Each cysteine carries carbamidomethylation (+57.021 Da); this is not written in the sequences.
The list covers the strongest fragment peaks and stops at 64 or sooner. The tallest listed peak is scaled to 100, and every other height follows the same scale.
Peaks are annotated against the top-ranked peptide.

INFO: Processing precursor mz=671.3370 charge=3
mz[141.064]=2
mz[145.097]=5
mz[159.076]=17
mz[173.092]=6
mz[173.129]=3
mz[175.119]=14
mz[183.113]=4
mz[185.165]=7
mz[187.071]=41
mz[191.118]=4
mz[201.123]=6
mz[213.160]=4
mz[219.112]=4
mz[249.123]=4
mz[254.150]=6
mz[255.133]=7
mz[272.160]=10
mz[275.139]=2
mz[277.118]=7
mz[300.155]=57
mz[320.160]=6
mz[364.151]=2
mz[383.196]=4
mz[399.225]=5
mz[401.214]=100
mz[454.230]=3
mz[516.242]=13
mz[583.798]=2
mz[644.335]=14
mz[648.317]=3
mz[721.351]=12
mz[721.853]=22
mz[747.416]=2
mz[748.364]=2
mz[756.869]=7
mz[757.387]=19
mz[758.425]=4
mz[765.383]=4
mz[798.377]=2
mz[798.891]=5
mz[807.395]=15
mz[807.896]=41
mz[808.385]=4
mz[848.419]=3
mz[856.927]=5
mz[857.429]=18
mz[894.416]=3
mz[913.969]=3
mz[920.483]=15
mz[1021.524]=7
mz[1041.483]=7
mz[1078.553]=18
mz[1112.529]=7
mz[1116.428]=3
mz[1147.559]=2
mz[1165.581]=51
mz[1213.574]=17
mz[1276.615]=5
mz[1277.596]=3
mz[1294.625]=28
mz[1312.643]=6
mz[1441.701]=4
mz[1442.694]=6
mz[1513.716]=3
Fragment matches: y3 = 401.214 | b3 = 300.155 | y10 = 1165.581 | b2 = 187.071 | y11 = 1294.625 | y9 = 1078.553 | a2 = 159.076 | y7 = 920.483 | y14²⁺ = 807.395 | y1 = 175.119 | y5 = 644.335 | y4 = 516.242 | y12²⁺ = 721.351 | a3 = 272.160 | internal-LV-CO = 185.165 | y13²⁺ = 756.869 | internal-FE = 277.118 | y8 = 1021.524 | y12 iso1 = 1442.694 | internal-VT = 201.123 | internal-TA = 173.092 | internal-TAF = 320.160 | b4 = 399.225 | y15²⁺ = 856.927 | internal-TA-CO = 145.097 | y11-H2O = 1276.615 | y12 = 1441.701 | internal-LV = 213.160 | internal-AF = 219.112 | internal-AF-CO = 191.118 | internal-VT-H2O = 183.113 | internal-FE-CO = 249.123 | internal-VT-CO = 173.129 | y15-NH3²⁺ = 848.419 | y11-NH3 = 1277.596 | internal-FES = 364.151
Rank 1: DALVTAFESGTYLKDPER - secure, 99%
Molecular formula: C89H138N22O31
Monoisotopic mass: 2010.9898 Da
Mass error: -0.3 ppm
Explained intensity: 72%
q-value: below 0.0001
From protein: ER membrane protein complex subunit 3 (SMACR_00242, A0A8S9A820)
Residues: 82-99
Measured neutral mass: 2010.989 Da
Order not fixed by the main ion series: D1-A2, Y12-L13, P16-E17

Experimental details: The sample analysed here came from Sordaria macrospora. Recorded for this sample: strain: R19027 (wild type); genotype: wild type; genome: PRJNA391581; material: mycelium; time: 7 days; medium: BMM liquid medium; method: trypsin digestion, pH 8. Protein digestion was performed with trypsin.